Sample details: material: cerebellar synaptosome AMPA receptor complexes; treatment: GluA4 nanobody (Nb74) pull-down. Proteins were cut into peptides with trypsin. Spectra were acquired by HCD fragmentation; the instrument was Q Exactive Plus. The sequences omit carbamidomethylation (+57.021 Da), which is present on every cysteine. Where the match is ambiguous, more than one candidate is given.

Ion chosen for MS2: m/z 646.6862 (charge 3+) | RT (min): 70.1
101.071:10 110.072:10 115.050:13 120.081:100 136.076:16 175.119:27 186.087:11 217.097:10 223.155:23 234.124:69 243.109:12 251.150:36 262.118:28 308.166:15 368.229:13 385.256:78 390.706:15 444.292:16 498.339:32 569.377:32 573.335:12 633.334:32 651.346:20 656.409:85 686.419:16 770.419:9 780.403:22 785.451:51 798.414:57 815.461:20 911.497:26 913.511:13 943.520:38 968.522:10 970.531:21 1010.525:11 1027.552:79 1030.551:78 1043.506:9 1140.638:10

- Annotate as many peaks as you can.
  y1 +R 175.119
y3 +PL 385.256
y4 +L 498.339
y5 +A 569.377
y6 +S 656.409
y7 +E 785.451
y8 +Q 913.511
y9 +G 970.531
y10 +G 1027.552
y11 +I 1140.638
b2 +HL 251.150
b6 651.346
b7 +F 798.414
b8 +I 911.497
b9 +G 968.522
y3-17 368.229
y10-17 1010.525
b6-18 633.334
b7-18 780.403
b7-18^2+ 390.706
a2 223.155
a7 770.419
internal GG 115.050
internal GQ 186.087
internal GGQ 243.109
Q immonium 101.071
H immonium 110.072
F immonium 120.081

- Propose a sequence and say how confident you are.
    HLPTTTFIGGQESALPLR - 0.99

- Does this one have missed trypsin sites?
  No, none.

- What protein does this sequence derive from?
  2-oxoglutarate dehydrogenase complex component E1 (A0A480IZC4), residues 202 to 219; the same sequence is also encoded elsewhere (other genes: 3).